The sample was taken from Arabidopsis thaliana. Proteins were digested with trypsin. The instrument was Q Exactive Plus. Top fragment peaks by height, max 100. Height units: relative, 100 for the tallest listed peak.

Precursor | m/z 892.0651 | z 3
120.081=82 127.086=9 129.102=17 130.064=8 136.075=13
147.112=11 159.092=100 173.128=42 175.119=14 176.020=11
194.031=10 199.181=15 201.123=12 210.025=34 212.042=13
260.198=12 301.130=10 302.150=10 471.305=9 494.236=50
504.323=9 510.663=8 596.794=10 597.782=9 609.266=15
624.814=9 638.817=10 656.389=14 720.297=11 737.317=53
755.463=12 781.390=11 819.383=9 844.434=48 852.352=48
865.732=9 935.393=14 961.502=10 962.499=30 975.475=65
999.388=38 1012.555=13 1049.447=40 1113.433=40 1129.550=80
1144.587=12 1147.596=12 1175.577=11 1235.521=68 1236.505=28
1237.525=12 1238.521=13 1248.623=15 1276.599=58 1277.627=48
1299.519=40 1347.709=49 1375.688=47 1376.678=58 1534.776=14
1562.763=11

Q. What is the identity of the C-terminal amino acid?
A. It is arginine (R).

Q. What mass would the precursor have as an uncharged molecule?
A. Using (m/z − 1.00728) × 3, the mass is 2673.173 Da.

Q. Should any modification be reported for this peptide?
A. Yes; oxidation on M16.

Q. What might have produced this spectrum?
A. TVAGPRFDMPGFVWNM(+15.99)DQDSTMR (confidence 0.99)

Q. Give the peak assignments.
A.
ion	m/z
y1	175.119
y4	494.236
y5	609.266
y6	737.317
y7	852.352
y8	999.388
y9	1113.433
y10	1299.519
y21(2+)	1237.525
b2	201.123
b8	844.434
b9	975.475
b11	1129.550
b12	1276.599
b12(2+)	638.817
b13	1375.688
b14(2+)	781.390
y6-NH3	720.297
y8-CH4SO	935.393
a2	173.128
a12	1248.623
internal WN	301.130
internal PGF	302.150
imm F	120.081
imm W	159.092